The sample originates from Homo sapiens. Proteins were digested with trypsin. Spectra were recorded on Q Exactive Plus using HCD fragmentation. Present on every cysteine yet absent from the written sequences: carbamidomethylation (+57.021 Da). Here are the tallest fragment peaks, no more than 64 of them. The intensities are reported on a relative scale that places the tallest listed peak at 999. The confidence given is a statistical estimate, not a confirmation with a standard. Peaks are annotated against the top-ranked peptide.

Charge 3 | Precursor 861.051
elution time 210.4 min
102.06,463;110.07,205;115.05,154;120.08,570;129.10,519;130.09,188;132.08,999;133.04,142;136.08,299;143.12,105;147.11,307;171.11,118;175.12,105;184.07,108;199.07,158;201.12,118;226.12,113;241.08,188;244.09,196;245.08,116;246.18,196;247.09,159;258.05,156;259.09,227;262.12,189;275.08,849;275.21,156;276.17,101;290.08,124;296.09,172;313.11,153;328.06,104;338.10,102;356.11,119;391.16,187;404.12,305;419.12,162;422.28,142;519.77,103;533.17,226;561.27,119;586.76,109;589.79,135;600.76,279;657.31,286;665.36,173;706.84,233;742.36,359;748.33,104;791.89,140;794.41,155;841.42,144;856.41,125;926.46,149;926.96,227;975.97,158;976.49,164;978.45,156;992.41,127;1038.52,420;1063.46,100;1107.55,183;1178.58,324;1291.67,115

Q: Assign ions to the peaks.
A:
  147.11 y(1)
  275.21 y(2)
  422.28 y(3)
  665.36 y(5)
  794.41 y(6)
  1038.52 y(8)
  519.77 y(8)^2
  275.08 b(2)
  404.12 b(3)
  533.17 b(4)
  1063.46 b(9)
  129.10 y(1)-H2O
  130.09 y(1)-NH3
  1107.55 y(9)-H3PO4
  1178.58 y(10)-H3PO4
  589.79 y(10)-H3PO4^2
  1291.67 y(11)-H3PO4
  841.42 y(14)-H3PO4^2
  926.46 y(16)-H3PO4^2
  258.05 b(2)-NH3
  247.09 a(2)
  391.16 FNE internal
  419.12 CEE internal
  102.06 imm(E)
  120.08 imm(F)
  133.04 imm(C(cam))
  926.96 y(16)-H3PO4^2+i

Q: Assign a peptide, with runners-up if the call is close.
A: NCEEVGLFNELAS[Phospho]PFENEFKK
Probability: 99%

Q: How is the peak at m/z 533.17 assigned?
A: Identity of m/z 533.17: b(4) - the first 4 residues (NCEE), charge 1+.